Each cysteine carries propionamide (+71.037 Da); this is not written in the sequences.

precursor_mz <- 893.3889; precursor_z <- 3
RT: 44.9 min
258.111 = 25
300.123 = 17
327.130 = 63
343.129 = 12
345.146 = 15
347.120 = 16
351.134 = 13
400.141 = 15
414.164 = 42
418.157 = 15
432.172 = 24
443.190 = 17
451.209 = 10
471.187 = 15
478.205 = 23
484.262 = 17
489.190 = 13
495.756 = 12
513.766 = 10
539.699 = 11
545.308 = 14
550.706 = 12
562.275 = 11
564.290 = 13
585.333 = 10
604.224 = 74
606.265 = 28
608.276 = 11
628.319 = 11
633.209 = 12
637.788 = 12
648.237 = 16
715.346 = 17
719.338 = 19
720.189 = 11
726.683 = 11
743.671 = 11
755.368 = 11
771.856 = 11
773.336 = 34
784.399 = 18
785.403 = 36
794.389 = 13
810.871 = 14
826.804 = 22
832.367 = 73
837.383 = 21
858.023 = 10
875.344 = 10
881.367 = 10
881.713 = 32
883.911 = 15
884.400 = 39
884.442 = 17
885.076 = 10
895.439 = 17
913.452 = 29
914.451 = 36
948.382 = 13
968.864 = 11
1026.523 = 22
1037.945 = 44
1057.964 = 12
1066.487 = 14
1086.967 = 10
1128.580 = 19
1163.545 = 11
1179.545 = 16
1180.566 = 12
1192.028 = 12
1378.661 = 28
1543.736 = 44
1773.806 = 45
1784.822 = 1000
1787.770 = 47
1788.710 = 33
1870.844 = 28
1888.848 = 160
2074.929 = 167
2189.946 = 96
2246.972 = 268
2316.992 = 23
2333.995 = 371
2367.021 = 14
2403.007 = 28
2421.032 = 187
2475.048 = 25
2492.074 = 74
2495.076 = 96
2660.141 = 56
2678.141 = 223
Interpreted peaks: y4 at 484.262; y7 at 784.399; y8 at 913.452; y9 at 1026.523; y9^2 at 513.766; y10^2 at 564.290; y11^2 at 628.319; y12^2 at 715.346; y13 at 1543.736; y15 at 1773.806; y16 at 1888.848; y17 at 2074.929; y18 at 2189.946; y19 at 2246.972; y20 at 2333.995; y21 at 2421.032; y22 at 2492.074; b3 at 258.111; b4 at 345.146; b5 at 432.172; b6 at 489.190; b7 at 604.224; b22 at 2403.007; y8-H2O at 895.439; y16-H2O at 1870.844; y18-NH3^2 at 1086.967; y20-NH3 at 2316.992; y22-NH3 at 2475.048; b4-H2O at 327.130; b5-H2O at 414.164; b6-H2O at 471.187; precursor at 2678.141; internal-SSGD at 347.120
Candidate peptides: {"ADASSGDWDTENCQTLETQAAHTR": "99%"}
Precursor error: +5.2 ppm
Share of listed intensity explained: 50%
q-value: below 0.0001
Precursor neutral mass: 2677.145 Da
Residues the ladder does not order: A1-D2, T10-E11, T18-A20, A21-H22, T23-R24

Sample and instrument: In terms of species, the sample is from Homo sapiens. Sample details: material: cerebral cortex; clinical group: chronic traumatic encephalopathy; extract: sarkosyl-insoluble fraction. The enzyme used for digestion was trypsin. Spectrometer: timsTOF Pro.